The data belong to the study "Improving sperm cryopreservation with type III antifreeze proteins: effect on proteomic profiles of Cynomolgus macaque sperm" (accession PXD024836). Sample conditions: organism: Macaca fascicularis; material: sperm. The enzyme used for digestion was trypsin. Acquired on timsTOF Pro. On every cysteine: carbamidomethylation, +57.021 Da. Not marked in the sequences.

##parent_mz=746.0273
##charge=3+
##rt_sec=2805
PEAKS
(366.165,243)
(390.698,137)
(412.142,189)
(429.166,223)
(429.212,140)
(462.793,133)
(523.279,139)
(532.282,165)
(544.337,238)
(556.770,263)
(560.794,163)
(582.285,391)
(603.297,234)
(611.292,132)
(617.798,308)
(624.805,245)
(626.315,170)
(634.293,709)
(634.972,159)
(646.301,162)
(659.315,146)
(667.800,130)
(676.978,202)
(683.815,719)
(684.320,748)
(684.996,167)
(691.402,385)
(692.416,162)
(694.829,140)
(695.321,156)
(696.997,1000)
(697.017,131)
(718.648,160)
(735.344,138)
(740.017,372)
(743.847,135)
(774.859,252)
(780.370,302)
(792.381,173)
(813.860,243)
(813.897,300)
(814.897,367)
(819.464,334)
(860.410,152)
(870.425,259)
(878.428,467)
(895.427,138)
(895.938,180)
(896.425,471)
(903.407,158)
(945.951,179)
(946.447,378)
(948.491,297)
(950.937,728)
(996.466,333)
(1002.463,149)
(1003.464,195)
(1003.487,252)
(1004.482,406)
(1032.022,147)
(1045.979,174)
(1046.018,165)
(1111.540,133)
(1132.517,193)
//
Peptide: FPTTYFIPHEGPGPGDYNVK
Conf.: fairly high
Modified residues: none
Calculated mass: 2235.0637 Da
Precursor error: -1.6 ppm
Intensity explained: 34%
Bonds covered: 12 of 19
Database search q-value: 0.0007
Measured neutral mass: 2235.060 Da
Marked peaks: 523.28 -> y4, 695.32 -> y6, 792.38 -> y7, 946.45 -> y9, 1003.49 -> y10, 1132.52 -> y11, 683.82 -> y13^2+, 813.90 -> y15^2+, 895.43 -> y16^2+, 945.95 -> y17^2+, 996.47 -> y18^2+, 697.00 -> y19^3+, 870.43 -> b7, 429.21 -> b4-18, 740.02 -> prec-18^3+, 366.17 -> internal-TTY, 684.32 -> y13^2+ M+1